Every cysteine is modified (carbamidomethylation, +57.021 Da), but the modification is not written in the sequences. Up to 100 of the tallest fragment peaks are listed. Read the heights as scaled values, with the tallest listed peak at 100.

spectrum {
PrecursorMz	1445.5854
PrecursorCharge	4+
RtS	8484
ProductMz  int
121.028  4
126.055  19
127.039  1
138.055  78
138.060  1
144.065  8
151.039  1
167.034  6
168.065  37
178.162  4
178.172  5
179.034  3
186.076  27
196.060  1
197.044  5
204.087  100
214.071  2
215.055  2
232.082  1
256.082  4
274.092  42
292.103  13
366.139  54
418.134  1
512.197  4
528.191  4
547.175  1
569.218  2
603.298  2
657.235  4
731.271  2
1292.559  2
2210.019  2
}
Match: unassigned

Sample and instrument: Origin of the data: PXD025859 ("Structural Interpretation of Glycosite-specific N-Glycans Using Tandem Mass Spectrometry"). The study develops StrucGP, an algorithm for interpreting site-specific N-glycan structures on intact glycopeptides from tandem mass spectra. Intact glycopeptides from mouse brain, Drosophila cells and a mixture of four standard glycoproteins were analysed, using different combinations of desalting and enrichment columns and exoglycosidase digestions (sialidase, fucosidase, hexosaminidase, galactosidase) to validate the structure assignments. Proteins reduced (DTT), alkylated (iodoacetamide), trypsin digested twice, desalted on C18/HLB; intact glycopeptides enriched by Oasis MAX and/or ZIC-HILIC in different orders; some treated with exoglycosidases; LC-MS/MS on Orbitrap Fusion Lumos with stepped collision energy. Experimental condition: organism: Mus musculus; material: brain; treatment: untreated; extract: C18 desalting, MAX then HILIC glycopeptide enrichment. Enzyme used for proteolysis: trypsin. Spectra were recorded on Orbitrap Fusion Lumos using HCD fragmentation.